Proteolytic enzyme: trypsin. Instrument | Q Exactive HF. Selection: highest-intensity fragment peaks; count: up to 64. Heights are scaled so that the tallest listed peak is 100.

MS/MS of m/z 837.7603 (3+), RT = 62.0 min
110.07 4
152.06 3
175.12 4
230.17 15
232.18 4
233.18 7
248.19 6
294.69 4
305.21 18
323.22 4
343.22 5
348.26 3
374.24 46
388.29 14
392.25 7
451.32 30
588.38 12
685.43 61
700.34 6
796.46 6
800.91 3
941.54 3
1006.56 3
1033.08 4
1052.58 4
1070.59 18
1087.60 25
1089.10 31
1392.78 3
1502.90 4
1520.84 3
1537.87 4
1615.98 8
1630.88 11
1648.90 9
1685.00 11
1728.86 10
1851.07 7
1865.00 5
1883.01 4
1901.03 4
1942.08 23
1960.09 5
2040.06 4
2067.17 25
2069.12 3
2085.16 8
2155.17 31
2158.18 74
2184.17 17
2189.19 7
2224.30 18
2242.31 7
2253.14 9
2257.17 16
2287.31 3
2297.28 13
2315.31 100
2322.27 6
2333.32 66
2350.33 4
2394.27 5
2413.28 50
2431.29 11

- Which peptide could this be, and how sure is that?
  [TMTpro]-S[Phospho]PC[Carbamidomethyl]S[Phospho]LK[TMTpro]EQQPHK[TMTpro] [confident, 99%]

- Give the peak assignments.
  685.43 is y3, 451.32 is y1, 1942.08 is y11-H3PO4, 305.21 is tag ion, 1070.59 is y6, 588.38 is y2, 1685.00 is y9-H3PO4, 1728.86 is b9-H3PO4, 1615.98 is y8, 796.46 is y4-NH3, 343.22 is y3++, 294.69 is y2++, 2040.06 is y11, 110.07 is imm. H, 1052.58 is y6-H2O, 1502.90 is y7, 800.91 is b8-H3PO4++, 941.54 is y5

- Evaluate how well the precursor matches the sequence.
  We calculate m/z 837.7598, so the error is +0.6 ppm.

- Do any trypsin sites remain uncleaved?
  missed=1; after K6.

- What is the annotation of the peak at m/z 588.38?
  m/z 588.38 is due to y2, that is, the last 2 residues (HK), charge 1+.